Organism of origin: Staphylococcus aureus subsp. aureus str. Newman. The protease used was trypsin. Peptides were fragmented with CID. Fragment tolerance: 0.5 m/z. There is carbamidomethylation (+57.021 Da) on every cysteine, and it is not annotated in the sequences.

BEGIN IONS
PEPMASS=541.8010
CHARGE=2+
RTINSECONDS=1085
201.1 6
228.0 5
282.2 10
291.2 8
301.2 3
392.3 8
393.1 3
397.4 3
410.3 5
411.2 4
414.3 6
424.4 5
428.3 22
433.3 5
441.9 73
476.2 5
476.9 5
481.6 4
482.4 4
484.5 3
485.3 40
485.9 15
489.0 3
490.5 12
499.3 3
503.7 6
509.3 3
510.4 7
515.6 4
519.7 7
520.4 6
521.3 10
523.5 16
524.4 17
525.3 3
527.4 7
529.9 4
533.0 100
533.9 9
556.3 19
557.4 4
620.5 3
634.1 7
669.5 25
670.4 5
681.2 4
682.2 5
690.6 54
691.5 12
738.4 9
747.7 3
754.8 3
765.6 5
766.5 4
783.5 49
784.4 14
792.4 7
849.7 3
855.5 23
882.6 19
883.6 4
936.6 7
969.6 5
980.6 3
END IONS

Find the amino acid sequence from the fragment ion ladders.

Neutral mass 1081.587 Da (precursor m/z 541.8010, 2+).

y ions read from the C-terminal end; the starting point is water plus a proton (19.018):
y ion 291.2: +272.2 = an open gap
y ion 428.3: +137.1 = H
y ion 556.3: +128.0 = K/Q
y ion 669.5: +113.2 = L/I
y ion 783.5: +114.0 = N
y ion 882.6: +99.1 = V
y ion 969.6: +87.0 = S
Step from the last y ion to MH+: 113.0 = L/I

b series, reading in from the N-terminus, initial value a proton (1.007):
b2 201.1: +200.1 = maybe A + E, or L/I + S, or T + V; order not shown
b4 414.3: +213.2 = maybe G + R, or N + V; order not shown
b5 527.4: +113.1 = L/I
b7 792.4: +265.0 = maybe H + K/Q; order not shown
b8 849.7: +57.3 = G
b9 936.6: +86.9 = S
(MH+ - H2O) less the final b ion: 128.0 = K/Q

For the matched peptide, LSVNIQHGSK, the calculated mass is 1081.588 Da. The mass differences alone cannot distinguish L from I or K from Q.

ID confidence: confident
What each peak is:
m/z 533.0: p-H2O++
m/z 441.9: y8++
m/z 783.5: y7
m/z 485.3: y9++
m/z 669.5: y6
m/z 428.3: y4
m/z 556.3: y5
m/z 882.6: y8
m/z 784.4: y7 M+1
m/z 282.2: b3-H2O
m/z 291.2: y3
m/z 392.3: y7++
m/z 792.4: b7
m/z 936.6: b9
m/z 527.4: b5
m/z 510.4: b5-NH3
m/z 414.3: b4
m/z 201.1: b2
m/z 670.4: y6 M+1
m/z 410.3: y4-H2O
m/z 765.6: y7-H2O
m/z 969.6: y9
m/z 883.6: y8 M+1
m/z 557.4: y5 M+1
m/z 509.3: b5-H2O
m/z 849.7: b8
m/z 397.4: b4-NH3